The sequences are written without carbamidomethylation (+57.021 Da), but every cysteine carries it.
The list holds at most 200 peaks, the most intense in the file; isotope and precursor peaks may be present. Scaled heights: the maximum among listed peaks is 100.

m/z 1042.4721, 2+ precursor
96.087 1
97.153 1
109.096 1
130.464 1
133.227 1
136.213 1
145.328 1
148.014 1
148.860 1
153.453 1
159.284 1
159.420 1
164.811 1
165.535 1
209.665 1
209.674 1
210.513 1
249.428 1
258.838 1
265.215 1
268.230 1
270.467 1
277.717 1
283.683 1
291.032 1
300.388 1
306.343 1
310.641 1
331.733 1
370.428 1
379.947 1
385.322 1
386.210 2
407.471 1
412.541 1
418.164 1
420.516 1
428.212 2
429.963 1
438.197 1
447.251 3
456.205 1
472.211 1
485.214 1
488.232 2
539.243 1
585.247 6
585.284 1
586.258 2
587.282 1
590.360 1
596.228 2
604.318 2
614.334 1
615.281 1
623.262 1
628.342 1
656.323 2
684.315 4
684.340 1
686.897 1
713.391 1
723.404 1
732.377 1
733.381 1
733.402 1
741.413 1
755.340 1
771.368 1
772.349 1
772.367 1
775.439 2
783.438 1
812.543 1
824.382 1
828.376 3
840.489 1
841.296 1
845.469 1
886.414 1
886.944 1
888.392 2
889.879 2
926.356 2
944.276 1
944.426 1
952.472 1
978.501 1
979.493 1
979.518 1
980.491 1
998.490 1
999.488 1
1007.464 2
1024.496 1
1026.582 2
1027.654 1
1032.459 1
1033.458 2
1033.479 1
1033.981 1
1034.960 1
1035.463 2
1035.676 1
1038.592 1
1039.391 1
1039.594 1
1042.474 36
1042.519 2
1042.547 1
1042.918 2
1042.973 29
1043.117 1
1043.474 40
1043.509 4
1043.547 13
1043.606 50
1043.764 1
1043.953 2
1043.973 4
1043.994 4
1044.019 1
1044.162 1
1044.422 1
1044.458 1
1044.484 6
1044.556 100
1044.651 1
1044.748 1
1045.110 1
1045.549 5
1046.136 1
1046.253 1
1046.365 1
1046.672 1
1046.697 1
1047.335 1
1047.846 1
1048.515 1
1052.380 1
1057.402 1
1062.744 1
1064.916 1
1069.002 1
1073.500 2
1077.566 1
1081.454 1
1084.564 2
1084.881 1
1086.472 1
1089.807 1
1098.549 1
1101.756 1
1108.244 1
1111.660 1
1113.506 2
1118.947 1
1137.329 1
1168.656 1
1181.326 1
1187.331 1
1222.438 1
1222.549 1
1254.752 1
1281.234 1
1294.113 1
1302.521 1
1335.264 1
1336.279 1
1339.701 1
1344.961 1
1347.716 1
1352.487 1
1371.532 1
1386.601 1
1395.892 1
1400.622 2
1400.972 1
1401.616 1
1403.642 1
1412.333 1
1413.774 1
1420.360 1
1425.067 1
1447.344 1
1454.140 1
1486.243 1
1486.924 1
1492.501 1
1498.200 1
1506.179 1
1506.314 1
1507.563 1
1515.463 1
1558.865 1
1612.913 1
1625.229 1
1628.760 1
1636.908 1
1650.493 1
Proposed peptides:
- [Delta:H(2)C(2)]-AATGEEVSAEDLGGADLHCR: 0.35
Labelled peaks: y3+ (472.211), y4+ (585.284), y6+ (771.368), y7+ (828.376), y9+ (998.490), y10+ (1113.506), y13+ (1400.622), b5+ (456.205), b6+ (585.247), b7+ (684.315), b11+ (1086.472), y9-H2O+ (980.491), b5-H2O+ (438.197), b9-H2O+ (824.382), a5+ (428.212), a7+ (656.323), parent-H2O++ (1033.458), parent++ (1042.474), y9+ iso1 (999.488), y13+ iso1 (1401.616)

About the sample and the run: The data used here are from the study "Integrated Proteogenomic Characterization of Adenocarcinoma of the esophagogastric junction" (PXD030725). Sample organism: Homo sapiens. Recorded for this sample: material: esophagogastric junction tissue. The peptides result from digestion with trypsin. Mass spectrometer: autoflex.